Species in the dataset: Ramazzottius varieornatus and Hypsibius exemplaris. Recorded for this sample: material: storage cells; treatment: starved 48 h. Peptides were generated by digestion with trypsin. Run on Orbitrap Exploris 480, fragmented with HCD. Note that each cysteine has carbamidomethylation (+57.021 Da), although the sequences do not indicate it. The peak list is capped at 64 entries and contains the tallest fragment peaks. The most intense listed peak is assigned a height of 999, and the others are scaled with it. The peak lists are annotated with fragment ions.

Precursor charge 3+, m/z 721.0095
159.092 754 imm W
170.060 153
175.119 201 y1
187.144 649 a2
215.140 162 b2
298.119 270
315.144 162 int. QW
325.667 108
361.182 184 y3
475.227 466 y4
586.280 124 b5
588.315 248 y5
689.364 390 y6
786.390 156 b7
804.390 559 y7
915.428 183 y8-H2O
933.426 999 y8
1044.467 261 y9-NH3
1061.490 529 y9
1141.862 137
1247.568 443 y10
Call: TLENQTVQWQEDTLNADR
How sure: 99%
Alternative assignments: none
Modifications: none
Molecular formula: C90H141N27O35
Calculated mass: 2160.0083 Da
Precursor mass error: -0.8 ppm
From protein: Myosin motor domain-containing protein (RvY_13550-1, A0A1D1VTG9)
Residues: 1695-1712
Organism: Ramazzottius varieornatus
Observed mass: 2160.007 Da